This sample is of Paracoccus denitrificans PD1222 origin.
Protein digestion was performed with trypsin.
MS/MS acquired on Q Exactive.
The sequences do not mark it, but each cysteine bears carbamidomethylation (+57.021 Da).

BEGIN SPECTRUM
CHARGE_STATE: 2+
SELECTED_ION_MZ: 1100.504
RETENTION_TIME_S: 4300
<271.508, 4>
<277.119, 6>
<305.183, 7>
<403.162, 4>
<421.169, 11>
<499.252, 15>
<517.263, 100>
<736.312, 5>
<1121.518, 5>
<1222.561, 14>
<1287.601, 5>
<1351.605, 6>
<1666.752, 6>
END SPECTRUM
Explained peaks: y5 at 517.263, y5-H2O at 499.252, y12 at 1222.561, b4 at 421.169, y3 at 305.183, y16 at 1666.752, b2 at 277.119, y13 at 1351.605, y13-CH4SO at 1287.601, b7 at 736.312, y11 at 1121.518, b4-H2O at 403.162
Proposed peptides:
1) FEGSLSDLETTGEM(+15.99)AVPDGTK, 0.90
Modified residues: oxidation on M14
Calculated monoisotopic mass: 2198.9889 Da
Explained intensity: 98%
Stretches of unproven order: F1-E2, G3-S4, S6-D7, T11-V16, P17-D18, G19-K21